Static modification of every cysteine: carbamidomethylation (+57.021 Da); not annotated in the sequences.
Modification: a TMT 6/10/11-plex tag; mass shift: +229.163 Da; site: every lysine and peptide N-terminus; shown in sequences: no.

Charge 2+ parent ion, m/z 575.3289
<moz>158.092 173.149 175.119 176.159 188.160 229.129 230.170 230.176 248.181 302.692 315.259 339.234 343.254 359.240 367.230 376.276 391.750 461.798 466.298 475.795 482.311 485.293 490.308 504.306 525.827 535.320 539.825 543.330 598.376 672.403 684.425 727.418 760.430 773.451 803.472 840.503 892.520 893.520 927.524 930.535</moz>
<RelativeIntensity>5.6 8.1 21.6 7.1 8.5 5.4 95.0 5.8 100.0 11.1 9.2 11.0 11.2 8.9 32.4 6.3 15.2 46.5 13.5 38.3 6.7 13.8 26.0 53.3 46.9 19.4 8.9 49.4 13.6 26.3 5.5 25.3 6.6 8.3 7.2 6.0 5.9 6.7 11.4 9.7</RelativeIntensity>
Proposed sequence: M[+15.9949]TALELAR - 90%
Modified residues: oxidation on M1; Theoretical neutral mass: 1148.6426 Da; Precursor error: +0.5 ppm; Matched intensity: 34%; Bonds covered: 4 of 7; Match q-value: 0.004; Protein's organism: Rattus norvegicus; Measured neutral mass: 1148.643 Da; Order taken from the database: A3-E5, L6-A7
Annotation:
y1-NH3	158.09
y1	175.12
y2-NH3	229.13
intact tag	230.17
y3	359.24
b3-CH4SO	485.29
prec-CH4SO++	543.33
b4-CH4SO	598.38
y6	672.40
b5-CH4SO	727.42
y7	773.45
b6-CH4SO	840.50

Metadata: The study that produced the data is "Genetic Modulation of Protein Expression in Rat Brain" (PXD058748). The sample was sourced from Rattus norvegicus. Sample details: material: whole brain. Digestion of the proteins employed trypsin. The spectra come from Orbitrap Fusion, and fragmentation was by HCD.